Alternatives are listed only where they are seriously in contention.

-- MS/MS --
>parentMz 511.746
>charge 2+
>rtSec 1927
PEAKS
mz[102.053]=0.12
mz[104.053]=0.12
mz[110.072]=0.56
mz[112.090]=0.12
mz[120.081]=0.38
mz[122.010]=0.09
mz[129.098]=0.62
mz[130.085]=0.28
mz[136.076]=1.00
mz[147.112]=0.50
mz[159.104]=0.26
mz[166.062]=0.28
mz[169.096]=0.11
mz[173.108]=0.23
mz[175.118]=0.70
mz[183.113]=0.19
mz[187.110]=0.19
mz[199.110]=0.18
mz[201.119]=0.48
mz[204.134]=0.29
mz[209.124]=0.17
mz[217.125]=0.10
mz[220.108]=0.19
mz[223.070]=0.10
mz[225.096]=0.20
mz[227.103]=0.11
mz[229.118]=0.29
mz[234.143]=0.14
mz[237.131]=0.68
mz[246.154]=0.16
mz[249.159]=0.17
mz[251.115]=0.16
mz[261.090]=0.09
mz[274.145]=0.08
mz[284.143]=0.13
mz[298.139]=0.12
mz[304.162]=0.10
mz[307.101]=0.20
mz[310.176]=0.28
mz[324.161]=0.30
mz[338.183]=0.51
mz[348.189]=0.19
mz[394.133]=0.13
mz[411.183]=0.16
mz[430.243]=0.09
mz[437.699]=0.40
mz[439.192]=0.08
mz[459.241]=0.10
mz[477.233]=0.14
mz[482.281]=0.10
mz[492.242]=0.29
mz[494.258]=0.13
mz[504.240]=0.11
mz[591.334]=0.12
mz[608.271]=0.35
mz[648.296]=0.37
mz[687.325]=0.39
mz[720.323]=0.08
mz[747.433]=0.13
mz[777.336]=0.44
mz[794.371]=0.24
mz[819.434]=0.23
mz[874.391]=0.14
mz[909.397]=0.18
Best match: LDSVMENSK
ID confidence: 0.99
Modifications: none; Monoisotopic mass: 1021.4750 Da; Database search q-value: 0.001; Protein: Talin-1 (TLN1, P54939); Position in protein: 1392-1400; Species: Gallus gallus; Precursor neutral mass: 1021.477 Da
Interpreted peaks: Imm-M (104.053), y1-NH3 (130.085), y1 (147.112), b2 (229.118), y2 (234.143), b3-H2O (298.139), y3 (348.189), y4 (477.233), y5 (608.271), y7-NH3 (777.336), y7 (794.371), y8 (909.397)

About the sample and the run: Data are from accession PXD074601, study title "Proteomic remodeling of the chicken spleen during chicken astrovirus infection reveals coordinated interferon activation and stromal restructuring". The origin of the sample is Gallus gallus. Experimental condition: strain: specific-pathogen-free White Leghorn; material: spleen; time: 4 days post-infection. Protein digestion was performed with trypsin. Tandem mass spectra were obtained on Q Exactive.